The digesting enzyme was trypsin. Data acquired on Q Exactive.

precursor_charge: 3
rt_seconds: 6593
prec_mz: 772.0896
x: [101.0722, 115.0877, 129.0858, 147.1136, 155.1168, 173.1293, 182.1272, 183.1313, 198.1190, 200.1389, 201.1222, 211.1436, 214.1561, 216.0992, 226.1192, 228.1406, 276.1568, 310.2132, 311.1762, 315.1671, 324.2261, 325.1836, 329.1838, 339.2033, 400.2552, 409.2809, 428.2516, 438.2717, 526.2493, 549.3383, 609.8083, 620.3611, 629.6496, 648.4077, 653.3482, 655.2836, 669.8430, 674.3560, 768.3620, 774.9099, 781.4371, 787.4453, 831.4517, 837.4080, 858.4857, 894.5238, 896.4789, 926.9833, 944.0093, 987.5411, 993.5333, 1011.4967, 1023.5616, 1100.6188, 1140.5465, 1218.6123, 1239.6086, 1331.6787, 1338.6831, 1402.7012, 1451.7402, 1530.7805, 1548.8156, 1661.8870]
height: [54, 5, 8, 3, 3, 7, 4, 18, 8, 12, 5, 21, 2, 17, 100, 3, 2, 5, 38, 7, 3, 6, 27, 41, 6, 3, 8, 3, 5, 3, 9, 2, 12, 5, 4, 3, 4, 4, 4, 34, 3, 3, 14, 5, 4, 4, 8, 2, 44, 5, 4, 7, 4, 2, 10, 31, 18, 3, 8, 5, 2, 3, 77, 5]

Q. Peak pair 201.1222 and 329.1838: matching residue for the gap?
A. The interval measures 128.0616 and matches glutamine (Q), residue mass 128.0586.

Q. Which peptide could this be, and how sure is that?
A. ISQVPQIPLVVEDKIESYEK - confident

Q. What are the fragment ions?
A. 101.0722 [imm. Q], 147.1136 [y1], 173.1293 [a2], 201.1222 [b2], 211.1436 [internal IP], 216.0992 [internal SQ], 226.1192 [internal PQ], 276.1568 [y2], 310.2132 [internal PLV], 311.1762 [b3-H2O], 315.1671 [internal SQV], 324.2261 [internal IPL], 329.1838 [b3], 339.2033 [internal PQI], 400.2552 [a4], 409.2809 [internal PLVV], 428.2516 [b4], 438.2717 [internal VPQI], 526.2493 [y4], 549.3383 [internal PQIPL], 648.4077 [internal PQIPLV], 653.3482 [internal PLVVED], 655.2836 [y5], 669.8430 [y11(2+)], 774.9099 [y13(2+)], 831.4517 [y14(2+)], 896.4789 [y7], 944.0093 [y16(2+)], 993.5333 [y17(2+)], 1011.4967 [y8], 1140.5465 [y9], 1239.6086 [y10], 1338.6831 [y11], 1451.7402 [y12], 1530.7805 [y13-H2O], 1548.8156 [y13], 1661.8870 [y14]

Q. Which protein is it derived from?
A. Large ribosomal subunit protein uL4 (GSPATT00023827001, Q3SEA6), residues 145 to 164.

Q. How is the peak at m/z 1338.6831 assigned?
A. m/z 1338.6831: y11, the last 11 residues (VVEDKIESYEK), charge 1+.